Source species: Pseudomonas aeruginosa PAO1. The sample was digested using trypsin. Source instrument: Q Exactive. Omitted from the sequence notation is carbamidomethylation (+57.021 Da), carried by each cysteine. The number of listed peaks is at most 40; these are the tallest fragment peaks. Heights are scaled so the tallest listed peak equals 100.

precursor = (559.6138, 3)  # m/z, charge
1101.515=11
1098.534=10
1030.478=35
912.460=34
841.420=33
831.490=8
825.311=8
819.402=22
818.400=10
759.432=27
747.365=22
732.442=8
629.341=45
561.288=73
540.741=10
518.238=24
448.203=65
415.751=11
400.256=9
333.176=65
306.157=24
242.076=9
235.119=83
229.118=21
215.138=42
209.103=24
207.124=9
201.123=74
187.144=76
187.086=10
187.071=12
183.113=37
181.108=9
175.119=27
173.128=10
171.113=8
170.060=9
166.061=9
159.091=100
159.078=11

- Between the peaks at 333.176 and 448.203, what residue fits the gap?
  The difference is 115.027, which corresponds to aspartate (D), residue mass 115.027.

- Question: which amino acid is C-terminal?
  K, lysine.

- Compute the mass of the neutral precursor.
  Multiplying (m/z − 1.00728) by 3 gives a neutral mass of 1675.820 Da.

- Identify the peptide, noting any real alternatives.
  EVLPHAPDAWIDGEK
Estimated probability: 99%

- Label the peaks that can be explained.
  333.18 [y3]; 448.20 [y4]; 561.29 [y5]; 747.37 [y6]; 818.40 [y7]; 1030.48 [y9]; 1101.52 [y10]; 229.12 [b2]; 629.34 [b6-H2O]; 841.42 [b8-H2O]; 912.46 [b9-H2O]; 1098.53 [b10-H2O]; 201.12 [a2]; 181.11 [int HA-CO]; 187.07 [int DA]; 207.12 [int PH-CO]; 209.10 [int HA]; 235.12 [int PH]; 306.16 [int PHA]; 518.24 [int PHAPD]; 159.09 [imm W]

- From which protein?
  site-specific DNA-methyltransferase (adenine-specific) (PA2735, Q9I0A7), residues 731 to 745.